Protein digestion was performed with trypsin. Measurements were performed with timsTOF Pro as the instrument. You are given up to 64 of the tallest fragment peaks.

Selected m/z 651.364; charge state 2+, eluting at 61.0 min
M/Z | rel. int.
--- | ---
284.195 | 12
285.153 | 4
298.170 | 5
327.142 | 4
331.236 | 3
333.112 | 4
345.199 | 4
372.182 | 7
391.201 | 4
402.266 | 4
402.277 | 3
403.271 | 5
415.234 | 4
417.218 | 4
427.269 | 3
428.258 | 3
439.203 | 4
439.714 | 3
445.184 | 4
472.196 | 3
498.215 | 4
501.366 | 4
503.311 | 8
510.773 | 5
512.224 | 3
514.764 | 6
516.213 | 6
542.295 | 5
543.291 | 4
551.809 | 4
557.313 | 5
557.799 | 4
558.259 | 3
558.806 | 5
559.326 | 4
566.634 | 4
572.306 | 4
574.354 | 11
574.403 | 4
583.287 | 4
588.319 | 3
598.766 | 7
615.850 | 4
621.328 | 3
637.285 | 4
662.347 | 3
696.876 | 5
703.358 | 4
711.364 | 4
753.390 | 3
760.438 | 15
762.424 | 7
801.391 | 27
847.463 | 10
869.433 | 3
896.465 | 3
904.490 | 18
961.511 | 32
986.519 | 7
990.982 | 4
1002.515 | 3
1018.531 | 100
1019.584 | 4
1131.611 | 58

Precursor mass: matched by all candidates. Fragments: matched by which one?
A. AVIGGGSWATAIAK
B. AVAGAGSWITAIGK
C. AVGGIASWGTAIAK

The answer is A. Totals of matched b and y ions: 13 for A, 2 for B and 7 for C.

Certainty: confident
Labelled peaks:
- 331.236: y3 +IAK
- 402.266: y4 +A
- 503.311: y5 +T
- 574.354: y6 +A
- 760.438: y7 +W
- 847.463: y8 +S
- 904.490: y9 +G
- 961.511: y10 +G
- 1018.531: y11 +G
- 1131.611: y12 +I
- 615.850: y13^2+ +V
- 284.195: b3 +AVI
- 542.295: b7
- 415.234: y8-18^2+
- 557.313: y12-18^2+
- 557.799: y12-17^2+